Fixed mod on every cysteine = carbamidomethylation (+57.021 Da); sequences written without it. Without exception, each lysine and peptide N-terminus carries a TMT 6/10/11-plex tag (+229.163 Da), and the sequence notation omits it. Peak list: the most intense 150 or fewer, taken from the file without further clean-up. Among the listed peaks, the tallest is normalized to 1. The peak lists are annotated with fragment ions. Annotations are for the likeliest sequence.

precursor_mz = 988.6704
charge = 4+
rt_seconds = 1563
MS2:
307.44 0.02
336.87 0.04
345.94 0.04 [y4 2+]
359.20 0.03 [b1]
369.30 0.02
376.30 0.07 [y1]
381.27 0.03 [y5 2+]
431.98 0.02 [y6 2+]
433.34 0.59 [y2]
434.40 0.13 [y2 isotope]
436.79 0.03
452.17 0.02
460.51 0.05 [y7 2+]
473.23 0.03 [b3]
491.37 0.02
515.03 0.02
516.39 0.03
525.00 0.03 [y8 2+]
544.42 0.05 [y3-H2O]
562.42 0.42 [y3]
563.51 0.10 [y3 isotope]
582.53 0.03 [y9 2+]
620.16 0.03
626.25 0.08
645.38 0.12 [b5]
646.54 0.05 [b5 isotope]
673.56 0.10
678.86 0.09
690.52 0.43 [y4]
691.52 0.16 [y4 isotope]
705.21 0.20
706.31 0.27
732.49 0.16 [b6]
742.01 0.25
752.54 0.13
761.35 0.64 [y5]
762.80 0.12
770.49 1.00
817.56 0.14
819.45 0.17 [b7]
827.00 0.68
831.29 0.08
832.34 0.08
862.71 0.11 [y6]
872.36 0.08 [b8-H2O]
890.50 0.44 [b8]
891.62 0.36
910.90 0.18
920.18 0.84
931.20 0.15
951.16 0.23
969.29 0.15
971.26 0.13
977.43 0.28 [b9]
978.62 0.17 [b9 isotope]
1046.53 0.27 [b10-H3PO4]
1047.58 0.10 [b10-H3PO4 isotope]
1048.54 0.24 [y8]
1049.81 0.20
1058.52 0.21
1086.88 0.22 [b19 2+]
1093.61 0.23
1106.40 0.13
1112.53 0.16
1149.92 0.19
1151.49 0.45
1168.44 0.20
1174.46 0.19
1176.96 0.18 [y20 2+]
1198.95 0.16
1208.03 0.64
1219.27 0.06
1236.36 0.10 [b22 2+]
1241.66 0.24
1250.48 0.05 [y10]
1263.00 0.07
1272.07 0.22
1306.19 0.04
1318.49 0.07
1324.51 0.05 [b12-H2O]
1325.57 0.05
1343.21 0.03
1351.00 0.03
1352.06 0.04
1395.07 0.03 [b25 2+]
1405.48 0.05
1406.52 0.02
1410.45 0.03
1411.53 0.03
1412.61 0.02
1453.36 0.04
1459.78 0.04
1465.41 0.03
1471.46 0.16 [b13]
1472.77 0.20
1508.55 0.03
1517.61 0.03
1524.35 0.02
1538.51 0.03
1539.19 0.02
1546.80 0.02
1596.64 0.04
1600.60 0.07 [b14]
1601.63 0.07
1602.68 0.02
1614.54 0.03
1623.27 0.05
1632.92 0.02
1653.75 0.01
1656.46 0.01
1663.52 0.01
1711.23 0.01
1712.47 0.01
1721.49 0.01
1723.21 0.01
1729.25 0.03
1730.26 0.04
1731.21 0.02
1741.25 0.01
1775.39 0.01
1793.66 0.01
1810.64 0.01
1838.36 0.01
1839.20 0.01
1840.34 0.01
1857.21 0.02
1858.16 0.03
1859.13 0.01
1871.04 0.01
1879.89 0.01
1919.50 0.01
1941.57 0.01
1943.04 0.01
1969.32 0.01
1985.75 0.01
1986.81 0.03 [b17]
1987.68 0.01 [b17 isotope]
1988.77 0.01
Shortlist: {"EGGGDSSASS[+79.9663]PTEEEQEQGEIGACSDEGTAQEGK": "highly likely, 95%"}
Modifications: phosphorylation on S10
Elemental formula: C147[13C]8H246N41[15N]2O73PS
Error: -0.0 ppm
Intensity explained: 37%
Cleavages seen: 22 of 33
Protein match: MARCKS-related protein (MARCKSL1, P49006)
Organism: Homo sapiens
Residues the ladder does not order: G4-D5, S10-E13, E15-E17, Q18-G19, E20-G22, A23-C24

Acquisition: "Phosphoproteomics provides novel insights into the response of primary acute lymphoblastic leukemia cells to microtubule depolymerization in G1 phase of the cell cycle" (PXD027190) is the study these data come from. The sample derives from Homo sapiens. Experimental condition: strain: ALL-5 primary acute lymphoblastic leukemia cells; material: cells (G1 phase, elutriated); health: acute lymphoblastic leukemia; medium: Iscove's Modified Dulbecco's Medium with supplements; extract: phosphopeptide enriched (TiO2 and Fe-NTA). Proteins were proteolysed with trypsin. Analysis was carried out on Orbitrap Fusion Lumos. Fragments were measured at unit resolution, so match them within 0.5 m/z.